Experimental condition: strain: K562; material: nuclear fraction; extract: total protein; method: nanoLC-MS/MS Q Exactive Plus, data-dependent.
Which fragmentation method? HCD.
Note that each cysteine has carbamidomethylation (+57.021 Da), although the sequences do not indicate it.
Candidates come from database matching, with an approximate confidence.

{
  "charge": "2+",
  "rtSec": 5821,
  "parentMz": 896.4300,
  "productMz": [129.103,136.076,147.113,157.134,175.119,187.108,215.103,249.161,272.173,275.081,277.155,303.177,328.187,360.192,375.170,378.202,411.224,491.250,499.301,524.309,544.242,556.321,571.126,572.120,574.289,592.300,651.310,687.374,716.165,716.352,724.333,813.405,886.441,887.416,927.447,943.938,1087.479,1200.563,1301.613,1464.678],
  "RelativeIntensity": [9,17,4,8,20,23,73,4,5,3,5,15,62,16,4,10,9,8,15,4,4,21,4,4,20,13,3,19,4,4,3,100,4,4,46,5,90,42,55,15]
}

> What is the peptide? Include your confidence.
1. DVLYTICNPCGPVQR 0.99

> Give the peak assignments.
175.119 y1; 303.177 y2; 499.301 y4; 556.321 y5; 716.352 y6; 813.405 y7; 927.447 y8; 1087.479 y9; 544.242 y9^2+; 1200.563 y10; 1301.613 y11; 651.310 y11^2+; 1464.678 y12; 215.103 b2; 328.187 b3; 491.250 b4; 592.300 b5; 724.333 y12-NH3^2+; 574.289 b5-H2O; 687.374 b6-H2O; 187.108 a2; 249.161 int. LY-CO; 275.081 int. CN; 277.155 int. LY; 360.192 int. LYT-H2O; 375.170 int. TIC; 378.202 int. LYT; 136.076 imm Y

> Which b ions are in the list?
b2, b3, b4 and b5.

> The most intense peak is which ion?
The signal at m/z 813.405 corresponds to y7, namely the last 7 residues (PCGPVQR), charge 1+.